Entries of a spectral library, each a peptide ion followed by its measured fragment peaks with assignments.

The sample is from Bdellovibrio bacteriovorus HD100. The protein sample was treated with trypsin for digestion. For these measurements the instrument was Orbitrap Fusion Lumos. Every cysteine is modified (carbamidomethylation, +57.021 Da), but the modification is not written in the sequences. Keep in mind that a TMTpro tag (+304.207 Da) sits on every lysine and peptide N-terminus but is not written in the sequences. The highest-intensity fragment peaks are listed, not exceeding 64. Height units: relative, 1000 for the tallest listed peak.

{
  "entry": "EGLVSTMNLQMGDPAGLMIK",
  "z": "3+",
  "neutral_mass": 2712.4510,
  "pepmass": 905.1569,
  "mass_to_charge": [200.140, 226.118, 226.821, 242.149, 246.091, 267.394, 305.213, 311.206, 339.200, 352.219, 386.730, 394.242, 414.144, 418.299, 428.248, 432.152, 434.257, 437.252, 451.318, 470.242, 491.277, 502.773, 517.322, 531.383, 564.403, 569.302, 576.366, 604.360, 625.342, 642.290, 663.422, 664.424, 680.857, 695.442, 703.428, 734.459, 735.463, 745.328, 746.379, 772.450, 790.461, 808.525, 820.554, 848.547, 865.546, 872.038, 873.501, 891.507, 915.953, 936.587, 1004.544, 1022.546, 1033.636, 1126.978, 1136.588, 1205.687, 1249.671, 1336.728, 1337.712, 1377.740, 1388.771, 1464.786, 1681.838, 1731.046],
  "relInt": [40, 112, 724, 92, 89, 47, 49, 166, 87, 105, 82, 45, 85, 102, 159, 78, 106, 214, 1000, 128, 87, 127, 158, 61, 438, 50, 101, 438, 359, 53, 76, 84, 50, 614, 645, 48, 163, 57, 48, 146, 252, 108, 44, 61, 366, 39, 269, 312, 69, 103, 81, 112, 469, 46, 324, 117, 207, 53, 47, 108, 42, 46, 46, 40],
  "ion": ["", "internal-PAG", "", "internal-LQ", "internal-MN", "", "tag ion", "", "internal-PAGL", "", "", "", "", "", "", "internal-QMGD", "b1", "", "y1", "internal-PAGLM", "b2", "", "y7++", "", "y2", "", "a3", "b3", "", "", "", "", "", "y3", "b4", "", "", "", "", "b5-H2O", "b5", "y4", "", "", "y5", "", "b6-H2O", "b6", "", "y6", "b7-H2O", "b7", "y7", "", "b8", "y9", "b9", "y10", "", "b10", "", "y11", "", ""]
}
Chance of being right: 99%

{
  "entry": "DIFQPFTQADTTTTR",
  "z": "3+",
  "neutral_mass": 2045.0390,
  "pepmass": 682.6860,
  "mass_to_charge": [120.080, 217.133, 225.043, 226.822, 230.169, 232.139, 243.384, 245.129, 299.060, 305.214, 346.174, 388.287, 420.240, 451.320, 479.255, 533.324, 579.307, 583.289, 635.330, 680.390, 694.334, 701.269, 765.371, 780.456, 808.448, 893.431, 962.547, 994.477, 1141.538, 1238.599, 1416.990, 1438.927],
  "relInt": [108, 89, 40, 1000, 62, 57, 45, 39, 42, 32, 50, 42, 121, 153, 38, 220, 89, 38, 47, 201, 47, 43, 75, 49, 190, 67, 40, 98, 47, 88, 46, 46],
  "ion": ["Imm-F", "internal-PF-CO", "", "", "", "", "", "internal-PF", "", "tag ion", "internal-PFT", "", "b1", "", "", "b2", "y5", "", "", "b3", "y6", "", "y7", "a4", "b4", "y8", "", "y9", "y10", "y11", "", ""]
}
Chance of being right: 99%

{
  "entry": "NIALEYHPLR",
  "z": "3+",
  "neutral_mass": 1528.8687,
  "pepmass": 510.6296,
  "mass_to_charge": [110.071, 136.075, 175.119, 211.143, 226.813, 226.830, 235.118, 243.133, 261.660, 271.176, 273.134, 284.103, 288.202, 301.129, 302.193, 305.214, 330.191, 367.244, 368.228, 385.255, 391.262, 412.160, 418.256, 419.257, 430.172, 444.271, 464.255, 487.277, 504.346, 505.286, 522.313, 532.341, 543.256, 575.384, 602.376, 603.378, 614.293, 668.352, 685.377, 688.468, 716.462, 745.336, 792.386, 796.407, 810.395, 814.419, 817.507, 828.482, 845.503, 910.479, 927.503, 980.560, 981.531, 998.541, 1008.567, 1111.620, 1112.622, 1155.891, 1225.662],
  "relInt": [329, 190, 200, 52, 44, 48, 44, 42, 125, 37, 56, 32, 42, 94, 83, 34, 33, 34, 163, 915, 62, 46, 17, 1000, 76, 18, 15, 24, 183, 46, 340, 880, 26, 49, 20, 825, 13, 22, 417, 42, 260, 11, 11, 75, 13, 335, 28, 11, 307, 27, 273, 29, 14, 151, 58, 30, 33, 11, 12],
  "ion": ["Imm-H", "Imm-Y", "y1", "internal-PL", "", "", "internal-HP", "internal-LE", "y4++", "y2-NH3", "internal-YH-CO", "", "y2", "internal-YH", "", "tag ion", "", "y3-H2O", "y3-NH3", "y3", "a1", "internal-EYH-H2O", "", "b1", "internal-EYH", "", "y7++", "", "a2", "y4-NH3", "y4", "b2", "internal-LEYH", "a3", "", "b3", "", "y5-NH3", "y5", "a4", "b4", "", "", "y6-H2O", "", "y6", "a5", "b5-NH3", "b5", "y7-NH3", "y7", "", "", "y8", "b6", "y9", "y9 iso1", "", "b8-NH3"]
}
Chance of being right: 99%

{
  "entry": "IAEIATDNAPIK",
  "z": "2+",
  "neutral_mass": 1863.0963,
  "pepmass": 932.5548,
  "mass_to_charge": [226.822, 230.170, 232.177, 305.214, 388.288, 390.303, 418.298, 432.293, 450.315, 451.319, 489.335, 502.273, 564.405, 588.379, 590.340, 590.387, 602.329, 617.376, 618.377, 660.397, 660.454, 661.456, 674.318, 703.471, 731.461, 732.495, 780.452, 802.498, 814.469, 832.489, 846.535, 863.462, 885.536, 903.544, 923.549, 961.559, 1018.572, 1062.609, 1120.575, 1132.616, 1133.643, 1175.658, 1185.642, 1203.652, 1246.731, 1275.586, 1300.716, 1375.775, 1413.789, 1446.806, 1447.625, 1559.899, 1634.940, 1687.949, 1688.965, 1689.990, 1702.975, 1703.747, 1705.003, 1705.980, 1706.982, 1708.008, 1709.005, 1709.807],
  "relInt": [277, 124, 22, 144, 50, 206, 484, 31, 22, 525, 205, 115, 29, 48, 29, 36, 34, 25, 501, 32, 28, 1000, 25, 58, 367, 183, 20, 259, 21, 21, 196, 30, 24, 84, 82, 85, 252, 142, 21, 237, 199, 46, 34, 373, 73, 85, 22, 43, 72, 111, 53, 43, 46, 23, 36, 23, 114, 86, 109, 114, 139, 109, 127, 94],
  "ion": ["", "", "", "tag ion", "", "a1", "b1", "", "", "y1", "b2", "", "y2", "", "", "a3", "", "", "b3", "", "", "y3", "", "a4", "b4", "y4", "", "b5", "", "", "y5", "", "b6-H2O", "b6", "precursor-H2O++", "y6", "b7", "y7", "", "b8", "y8", "a9", "b9-H2O", "b9", "y9", "", "b10", "y10", "b11", "y11", "", "", "", "", "", "", "", "", "", "", "", "", "", ""]
}
Chance of being right: 99%